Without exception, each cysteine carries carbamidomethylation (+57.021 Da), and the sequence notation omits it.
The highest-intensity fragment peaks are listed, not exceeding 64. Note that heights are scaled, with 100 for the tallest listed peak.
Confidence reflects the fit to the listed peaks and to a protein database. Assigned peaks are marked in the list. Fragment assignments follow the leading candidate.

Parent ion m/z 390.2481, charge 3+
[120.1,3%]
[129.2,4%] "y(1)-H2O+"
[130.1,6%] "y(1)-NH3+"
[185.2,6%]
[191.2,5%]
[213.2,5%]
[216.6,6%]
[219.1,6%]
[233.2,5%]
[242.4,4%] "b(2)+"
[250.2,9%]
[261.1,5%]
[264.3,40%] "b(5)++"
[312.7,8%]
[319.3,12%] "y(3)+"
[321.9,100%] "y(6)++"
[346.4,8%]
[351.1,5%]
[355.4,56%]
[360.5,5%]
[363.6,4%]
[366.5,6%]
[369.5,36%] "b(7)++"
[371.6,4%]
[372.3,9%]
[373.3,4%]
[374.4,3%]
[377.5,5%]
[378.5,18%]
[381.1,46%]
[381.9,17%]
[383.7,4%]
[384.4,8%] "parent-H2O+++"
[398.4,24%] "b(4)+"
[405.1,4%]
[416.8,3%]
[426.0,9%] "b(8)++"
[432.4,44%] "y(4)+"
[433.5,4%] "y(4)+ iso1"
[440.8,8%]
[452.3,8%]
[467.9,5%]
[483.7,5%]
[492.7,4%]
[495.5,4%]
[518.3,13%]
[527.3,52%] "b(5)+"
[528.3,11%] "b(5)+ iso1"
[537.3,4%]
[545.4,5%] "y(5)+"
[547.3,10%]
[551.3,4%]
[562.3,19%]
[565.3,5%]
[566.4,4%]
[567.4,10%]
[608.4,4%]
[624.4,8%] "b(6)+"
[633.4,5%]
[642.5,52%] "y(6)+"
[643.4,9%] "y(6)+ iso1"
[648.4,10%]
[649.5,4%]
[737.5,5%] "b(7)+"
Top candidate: KLGVEPILTAK (high)
PTMs: none | Formula: C54H97N13O15 | Theoretical neutral mass: 1167.7227 Da | Explained intensity: 53% | Backbone bonds with an ion: 6 of 10 | Neutral mass: 1167.722 Da

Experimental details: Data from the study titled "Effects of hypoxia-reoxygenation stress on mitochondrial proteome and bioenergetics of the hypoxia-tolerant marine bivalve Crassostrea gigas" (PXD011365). Source species: Magallana gigas. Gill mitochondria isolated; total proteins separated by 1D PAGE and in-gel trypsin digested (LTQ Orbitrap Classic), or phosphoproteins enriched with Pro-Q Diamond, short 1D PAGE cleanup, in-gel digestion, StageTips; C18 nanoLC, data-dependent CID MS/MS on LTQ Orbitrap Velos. Sample conditions: material: gill mitochondria; extract: phosphoprotein-enriched mitochondrial proteins. Proteins were subjected to digestion with trypsin. Note that fragmentation was by CID. Fragment tolerance: 0.5 m/z.